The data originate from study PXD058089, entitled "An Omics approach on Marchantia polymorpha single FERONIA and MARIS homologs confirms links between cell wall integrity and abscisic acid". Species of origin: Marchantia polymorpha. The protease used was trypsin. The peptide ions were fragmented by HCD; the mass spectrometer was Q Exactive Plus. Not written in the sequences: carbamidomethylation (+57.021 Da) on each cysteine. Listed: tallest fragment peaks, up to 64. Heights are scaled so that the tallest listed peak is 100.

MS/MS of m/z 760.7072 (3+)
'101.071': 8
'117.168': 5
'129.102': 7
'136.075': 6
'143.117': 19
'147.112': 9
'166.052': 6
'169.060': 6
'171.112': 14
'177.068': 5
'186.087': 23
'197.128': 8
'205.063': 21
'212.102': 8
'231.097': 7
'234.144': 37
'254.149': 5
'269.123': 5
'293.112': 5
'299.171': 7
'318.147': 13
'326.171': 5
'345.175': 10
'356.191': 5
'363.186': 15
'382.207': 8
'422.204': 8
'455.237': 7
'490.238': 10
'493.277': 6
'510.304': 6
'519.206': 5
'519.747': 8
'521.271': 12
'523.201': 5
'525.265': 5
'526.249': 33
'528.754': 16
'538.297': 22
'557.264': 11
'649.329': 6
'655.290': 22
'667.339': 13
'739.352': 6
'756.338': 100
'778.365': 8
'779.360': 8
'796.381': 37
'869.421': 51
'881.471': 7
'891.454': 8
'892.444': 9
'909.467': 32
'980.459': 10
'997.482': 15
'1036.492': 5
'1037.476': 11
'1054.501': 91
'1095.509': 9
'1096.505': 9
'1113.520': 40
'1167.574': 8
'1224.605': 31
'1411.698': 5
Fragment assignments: [(147.112, "y1"), (234.144, "y2"), (363.186, "y3"), (526.249, "y4"), (655.290, "y5"), (756.338, "y6"), (869.421, "y7"), (997.482, "y8"), (1054.501, "y9"), (1167.574, "y10"), (1224.605, "y11"), (171.112, "b2"), (382.207, "b4"), (538.297, "b6"), (667.339, "b7"), (796.381, "b8"), (909.467, "b9"), (1113.520, "b11"), (129.102, "y1-H2O"), (345.175, "y3-H2O"), (980.459, "y8-NH3"), (490.238, "y8-H2O^2"), (1036.492, "y9-H2O"), (1037.476, "y9-NH3"), (422.204, "b5-NH3"), (521.271, "b6-NH3"), (649.329, "b7-H2O"), (778.365, "b8-H2O"), (779.360, "b8-NH3"), (891.454, "b9-H2O"), (892.444, "b9-NH3"), (1095.509, "b11-H2O"), (143.117, "a2"), (510.304, "a6"), (881.471, "a9"), (177.068, "int(M(+15.99)G-CO)"), (186.087, "int(GQ)"), (205.063, "int(M(+15.99)G)"), (212.102, "int(PN)"), (231.097, "int(TE)"), (269.123, "int(GPN)"), (293.112, "int(EY)"), (299.171, "int(LGQ)"), (318.147, "int(IM(+15.99)G)"), (356.191, "int(GLGQ)"), (519.206, "int(EEIM(+15.99))"), (523.201, "int(TEYE)"), (101.071, "imm Q"), (136.075, "imm Y"), (1096.505, "b11-H2O iso1")]
Candidate: LGPNGVEEIM(+15.99)GLGQITEYESK, 0.99
PTMs: oxidation on M10 | Formula: C98H158N24O36S | Intensity explained: 90% | Bond coverage: 17 of 20 | Protein match: Malate dehydrogenase (AXG93_4905s1040, A0A176VHL4) | Taxon: Marchantia polymorpha | Stretches of unproven order: L1-G2, P3-N4, G5-V6